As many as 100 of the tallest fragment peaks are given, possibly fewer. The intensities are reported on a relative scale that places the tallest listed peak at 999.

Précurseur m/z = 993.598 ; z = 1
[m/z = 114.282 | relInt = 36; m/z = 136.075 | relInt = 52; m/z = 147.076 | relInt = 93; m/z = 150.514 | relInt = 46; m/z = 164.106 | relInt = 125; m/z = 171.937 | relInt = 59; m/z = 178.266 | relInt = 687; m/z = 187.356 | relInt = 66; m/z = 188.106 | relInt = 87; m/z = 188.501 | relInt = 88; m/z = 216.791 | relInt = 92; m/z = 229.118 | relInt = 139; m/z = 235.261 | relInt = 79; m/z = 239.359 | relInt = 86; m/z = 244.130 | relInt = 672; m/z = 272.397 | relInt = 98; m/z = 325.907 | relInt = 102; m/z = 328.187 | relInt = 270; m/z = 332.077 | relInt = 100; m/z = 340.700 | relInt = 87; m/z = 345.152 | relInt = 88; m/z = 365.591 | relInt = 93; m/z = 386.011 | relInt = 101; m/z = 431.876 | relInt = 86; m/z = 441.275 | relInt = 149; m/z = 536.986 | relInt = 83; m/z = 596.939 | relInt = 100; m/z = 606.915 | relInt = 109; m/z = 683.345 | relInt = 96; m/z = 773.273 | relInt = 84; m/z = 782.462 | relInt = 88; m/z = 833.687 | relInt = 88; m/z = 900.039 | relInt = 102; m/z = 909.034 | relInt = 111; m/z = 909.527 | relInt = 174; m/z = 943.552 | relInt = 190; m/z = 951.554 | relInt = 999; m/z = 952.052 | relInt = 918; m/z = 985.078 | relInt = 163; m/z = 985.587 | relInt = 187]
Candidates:
1) VEVLVPLPQ (confidence 65%)
2) VEVIVPLPQ (confidence 35%)
Mass alone cannot separate the I and L versions.
Measured neutral mass: 992.591 Da
Ions assigned under the best match:
  244.130 y2+
  328.187 b3+
  441.275 b4+
  229.118 b2+
  147.076 y1+

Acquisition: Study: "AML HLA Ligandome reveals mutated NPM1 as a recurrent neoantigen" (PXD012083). The biological material was derived from Homo sapiens. Sample conditions: clinical group: acute myeloid leukemia; extract: HLA-bound peptides (immunoprecipitation). Undigested sample; no protease applied. Fragmentation | HCD.